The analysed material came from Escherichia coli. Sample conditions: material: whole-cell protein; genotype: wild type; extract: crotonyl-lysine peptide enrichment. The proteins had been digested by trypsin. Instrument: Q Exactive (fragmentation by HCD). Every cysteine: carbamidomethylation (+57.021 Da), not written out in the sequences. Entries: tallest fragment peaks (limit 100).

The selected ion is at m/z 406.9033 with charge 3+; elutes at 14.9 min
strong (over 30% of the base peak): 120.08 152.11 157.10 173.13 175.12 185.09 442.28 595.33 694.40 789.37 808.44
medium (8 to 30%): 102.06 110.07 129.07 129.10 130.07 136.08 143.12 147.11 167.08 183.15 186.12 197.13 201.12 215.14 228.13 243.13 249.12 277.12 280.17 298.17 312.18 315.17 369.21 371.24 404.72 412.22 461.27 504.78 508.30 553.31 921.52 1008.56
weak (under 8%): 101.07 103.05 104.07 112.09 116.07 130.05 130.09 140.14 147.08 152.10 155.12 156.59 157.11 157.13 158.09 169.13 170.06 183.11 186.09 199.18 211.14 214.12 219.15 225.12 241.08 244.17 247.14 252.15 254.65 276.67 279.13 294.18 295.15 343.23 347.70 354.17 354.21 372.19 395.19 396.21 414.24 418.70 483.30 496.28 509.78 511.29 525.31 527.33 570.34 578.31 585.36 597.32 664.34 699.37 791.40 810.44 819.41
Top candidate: IPSINVSK[Crotonyl]HR, confident, 99%
Mods: crotonylation on K8
Monoisotopic mass: 1217.6881 Da
Matched intensity: 43%
Cleavages seen: 9 of 9
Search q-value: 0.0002
Species: Escherichia coli
Neutral mass: 1217.688 Da
Residues whose order the peaks leave open: none
Interpreted peaks: 110.07 = immonium H, 112.09 = immonium R-NH3, 156.59 = y2 2+, 157.11 = y1-H2O, 158.09 = y1-NH3, 175.12 = y1, 183.15 = a2, 211.14 = b2, 254.65 = y3 2+, 280.17 = b3-H2O, 295.15 = y2-NH3, 298.17 = b3, 312.18 = y2, 315.17 = internal SIN, 347.70 = y5 2+, 369.21 = y9 3+, 396.21 = y6-NH3 2+, 404.72 = y6 2+, 412.22 = internal PSIN, 414.24 = internal SINV, 461.27 = y7 2+, 504.78 = y8 2+, 508.30 = y3, 511.29 = internal PSINV, 525.31 = b5, 553.31 = y9 2+, 578.31 = y4-NH3, 595.33 = y4, 694.40 = y5, 808.44 = y6, 921.52 = y7, 1008.56 = y8